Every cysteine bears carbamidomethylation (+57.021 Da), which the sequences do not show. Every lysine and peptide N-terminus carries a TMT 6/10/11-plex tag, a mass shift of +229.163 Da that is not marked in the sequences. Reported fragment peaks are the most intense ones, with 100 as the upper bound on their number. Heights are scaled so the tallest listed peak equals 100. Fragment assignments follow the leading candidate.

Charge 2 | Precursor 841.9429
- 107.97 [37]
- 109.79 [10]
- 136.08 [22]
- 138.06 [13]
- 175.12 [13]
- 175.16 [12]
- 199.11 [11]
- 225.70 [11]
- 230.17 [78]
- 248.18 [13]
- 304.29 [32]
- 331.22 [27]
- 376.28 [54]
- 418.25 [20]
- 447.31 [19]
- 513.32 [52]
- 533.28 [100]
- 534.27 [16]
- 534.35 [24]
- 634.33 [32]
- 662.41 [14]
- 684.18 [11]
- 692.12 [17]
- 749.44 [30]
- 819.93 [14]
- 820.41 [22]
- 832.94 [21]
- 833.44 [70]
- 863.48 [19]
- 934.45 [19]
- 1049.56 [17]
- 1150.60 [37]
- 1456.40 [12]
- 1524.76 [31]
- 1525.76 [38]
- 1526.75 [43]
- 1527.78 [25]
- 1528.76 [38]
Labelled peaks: y1 at 376.28; y2 at 447.31; y3 at 534.35; y4 at 662.41; y5 at 749.44; y6 at 863.48; y7 at 1049.56; y8 at 1150.60; b1 at 331.22; b2 at 418.25; b3 at 533.28; b4 at 634.33; b5 at 820.41; b6 at 934.45; parent-H2O(2+) at 832.94; parent-NH3(2+) at 833.44; whole tag at 230.17
Interpretation: TSDTWNSQSAK
Confidence in the match: firm
Modifications: only the fixed ones | Formula: C66[13C]8H117N17[15N]2O25 | Error: +2.1 ppm | Bond coverage: 10 of 10 | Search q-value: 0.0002 | Order taken from the database: none

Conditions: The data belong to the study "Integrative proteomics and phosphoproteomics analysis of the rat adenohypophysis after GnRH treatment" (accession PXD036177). In terms of species, the sample is from Rattus norvegicus. Sample conditions: material: adenohypophysis; multiplexed conditions: negative control and GnRH (gonadorelin) treated. The digesting enzyme was trypsin. MS/MS on Q Exactive HF, fragmentation by HCD.